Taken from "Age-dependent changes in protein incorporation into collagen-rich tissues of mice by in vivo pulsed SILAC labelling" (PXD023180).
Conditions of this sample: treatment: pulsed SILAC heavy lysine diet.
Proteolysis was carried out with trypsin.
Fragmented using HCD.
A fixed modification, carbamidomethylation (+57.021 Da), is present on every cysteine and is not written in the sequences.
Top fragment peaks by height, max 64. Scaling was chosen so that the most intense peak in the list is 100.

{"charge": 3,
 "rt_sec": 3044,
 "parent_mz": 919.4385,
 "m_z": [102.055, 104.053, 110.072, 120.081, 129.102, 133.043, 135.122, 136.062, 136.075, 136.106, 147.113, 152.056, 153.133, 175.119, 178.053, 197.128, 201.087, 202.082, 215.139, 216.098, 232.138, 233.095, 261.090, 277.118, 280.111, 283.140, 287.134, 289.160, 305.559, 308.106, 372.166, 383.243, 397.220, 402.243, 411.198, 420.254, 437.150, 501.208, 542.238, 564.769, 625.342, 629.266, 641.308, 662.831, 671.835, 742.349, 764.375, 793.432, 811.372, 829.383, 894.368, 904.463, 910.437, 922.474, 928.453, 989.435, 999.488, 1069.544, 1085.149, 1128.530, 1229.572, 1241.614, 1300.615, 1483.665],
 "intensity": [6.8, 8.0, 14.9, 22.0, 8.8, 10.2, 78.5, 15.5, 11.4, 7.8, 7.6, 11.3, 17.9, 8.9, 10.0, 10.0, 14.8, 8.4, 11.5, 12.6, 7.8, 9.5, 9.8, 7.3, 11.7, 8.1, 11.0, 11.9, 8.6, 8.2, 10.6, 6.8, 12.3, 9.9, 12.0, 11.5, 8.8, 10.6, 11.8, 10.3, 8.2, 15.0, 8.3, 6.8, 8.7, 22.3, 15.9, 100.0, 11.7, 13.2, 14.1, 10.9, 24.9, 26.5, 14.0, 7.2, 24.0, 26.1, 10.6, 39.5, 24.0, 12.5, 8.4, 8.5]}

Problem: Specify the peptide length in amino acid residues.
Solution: Residue count: 24.

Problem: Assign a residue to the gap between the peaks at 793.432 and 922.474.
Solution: A residue mass of 129.043, that of glutamate (E), matches the observed gap of 129.042.

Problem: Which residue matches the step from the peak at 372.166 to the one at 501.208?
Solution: The two peaks differ by 129.042; this matches glutamate (E), residue mass 129.043.

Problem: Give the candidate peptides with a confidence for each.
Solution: AYHEQLSVAEITNACFEPANQMVK[+6.0201] (prob. 0.99)

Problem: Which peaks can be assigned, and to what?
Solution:
Imm-E	102.06
Imm-M	104.05
Imm-H	110.07
Imm-F	120.08
Imm-C(cam)	133.04
y1-H2O+	135.12
Imm-Y	136.08
y1-NH3+	136.11
y1+	153.13
internal IT-H2O	197.13
internal AE	201.09
internal IT	215.14
internal TN	216.10
internal FE	277.12
internal CF-CO	280.11
internal PAN	283.14
internal TNA	287.13
internal CF	308.11
b3+	372.17
y3+	383.24
y7++	397.22
internal PANQ	411.20
internal CFE	437.15
b4+	501.21
internal PANQM	542.24
b10++	564.77
y5+	625.34
b5+	629.27
internal PANQMV	641.31
b12-H2O++	662.83
b12++	671.84
b6+	742.35
b14++	764.38
y7+	793.43
b7-H2O+	811.37
b7+	829.38
y8-H2O+	904.46
b8-H2O+	910.44
y8+	922.47
b8+	928.45
b9+	999.49
y9+	1069.54
b10+	1128.53
y10+	1229.57
b11+	1241.61
y11+	1300.62

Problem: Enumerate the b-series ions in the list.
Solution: b3, b4, b5, b6, b7, b8, b9, b10, b11, b12 and b14.

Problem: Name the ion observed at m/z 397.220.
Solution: m/z 397.220 is y7++: the last 7 residues (PANQMVK), charge 2+.

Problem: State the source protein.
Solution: Tubulin alpha-1A chain (Tuba1a, P68369), residues 281 to 304; it is shared, with other genes numbering 4.

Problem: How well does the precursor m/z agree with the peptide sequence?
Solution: m/z (calc) = 919.4420; error = -3.8 ppm.